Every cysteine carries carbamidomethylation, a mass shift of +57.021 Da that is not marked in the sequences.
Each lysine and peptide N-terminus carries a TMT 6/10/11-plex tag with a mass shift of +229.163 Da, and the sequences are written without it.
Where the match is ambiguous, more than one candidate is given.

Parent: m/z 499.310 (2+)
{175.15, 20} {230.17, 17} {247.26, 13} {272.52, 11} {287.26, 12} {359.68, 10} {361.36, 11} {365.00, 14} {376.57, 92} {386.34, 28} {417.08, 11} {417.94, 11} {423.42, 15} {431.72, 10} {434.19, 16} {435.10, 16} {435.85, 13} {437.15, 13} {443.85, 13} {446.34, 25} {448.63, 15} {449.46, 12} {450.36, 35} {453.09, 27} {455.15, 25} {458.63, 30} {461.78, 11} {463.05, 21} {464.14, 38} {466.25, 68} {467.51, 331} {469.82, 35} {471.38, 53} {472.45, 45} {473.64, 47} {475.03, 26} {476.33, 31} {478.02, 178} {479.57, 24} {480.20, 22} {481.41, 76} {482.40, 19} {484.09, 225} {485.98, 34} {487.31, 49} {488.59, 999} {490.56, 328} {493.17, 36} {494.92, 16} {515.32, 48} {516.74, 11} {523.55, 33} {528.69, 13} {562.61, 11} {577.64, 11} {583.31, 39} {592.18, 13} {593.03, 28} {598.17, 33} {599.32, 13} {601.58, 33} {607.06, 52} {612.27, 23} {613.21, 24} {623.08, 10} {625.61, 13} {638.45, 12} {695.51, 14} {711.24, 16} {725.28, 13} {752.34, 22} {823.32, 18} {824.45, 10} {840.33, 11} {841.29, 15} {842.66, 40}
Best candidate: GVPRSPR
Posterior probability: 90%
Lower-ranked matches: n/a
Modifications: only the fixed ones
Elemental formula: C40[13C]4H77N14[15N]O11
Calculated mass: 996.6032 Da
Intensity explained: 12%
Cleavages seen: 3 of 6
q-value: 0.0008
Protein match: KN motif and ankyrin repeat domain-containing protein 3 (KANK3, Q6NY19)
Residues: 156-162
Precursor neutral mass: 996.605 Da
Order not shown by the fragments: G1-V2, R4-P6
Fragment annotation: y1 = 175.15, b2 = 386.34, prec-H2O++ = 490.56, y4 = 515.32, y5 = 612.27

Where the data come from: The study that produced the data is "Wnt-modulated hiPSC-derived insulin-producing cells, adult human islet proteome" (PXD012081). Taxonomy: Homo sapiens. Recorded for this sample: run type: fraction series; material: hiPSC-derived pancreatic endocrine cells and adult pancreatic islets (mixed in TMT pool); extract: basic pH reversed-phase peptide fraction. Digest: trypsin. Instrument: Orbitrap Fusion (fragmentation by CID). The fragment scans are low resolution (about ±0.5 m/z).